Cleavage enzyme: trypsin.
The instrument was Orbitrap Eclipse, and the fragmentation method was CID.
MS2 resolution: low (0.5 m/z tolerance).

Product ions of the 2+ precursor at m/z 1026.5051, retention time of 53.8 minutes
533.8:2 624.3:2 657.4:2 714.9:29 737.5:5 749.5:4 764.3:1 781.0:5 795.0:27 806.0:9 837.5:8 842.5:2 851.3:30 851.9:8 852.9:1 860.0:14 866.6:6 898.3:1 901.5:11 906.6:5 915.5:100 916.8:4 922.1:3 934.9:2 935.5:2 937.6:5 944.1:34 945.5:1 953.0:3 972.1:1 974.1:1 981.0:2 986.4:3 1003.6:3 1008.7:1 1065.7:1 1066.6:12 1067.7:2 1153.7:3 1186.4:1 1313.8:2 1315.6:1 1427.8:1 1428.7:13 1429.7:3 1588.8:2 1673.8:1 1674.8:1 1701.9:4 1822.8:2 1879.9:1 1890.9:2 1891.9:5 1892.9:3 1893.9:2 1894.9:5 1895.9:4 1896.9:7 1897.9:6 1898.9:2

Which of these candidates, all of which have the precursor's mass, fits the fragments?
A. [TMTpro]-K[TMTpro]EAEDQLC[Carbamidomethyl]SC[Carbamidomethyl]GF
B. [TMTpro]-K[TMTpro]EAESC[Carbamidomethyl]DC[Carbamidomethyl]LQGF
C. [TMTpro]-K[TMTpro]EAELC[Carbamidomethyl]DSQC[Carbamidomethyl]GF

Choice B, [TMTpro]-K[TMTpro]EAESC[Carbamidomethyl]DC[Carbamidomethyl]LQGF. b and y ions matched to peaks: 9 for A, 19 for B and 9 for C.

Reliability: 99%
Annotated peaks:
y5	624.3
y8	986.4
b1	737.5
b2	866.6
b3	937.6
b4	1066.6
b5	1153.7
b6	1313.8
b6++	657.4
b7	1428.7
b7++	714.9
b8	1588.8
b8++	795.0
b9	1701.9
b9++	851.3
b10++	915.5
b11++	944.1
b4 M+1	1067.7
b7 M+1	1429.7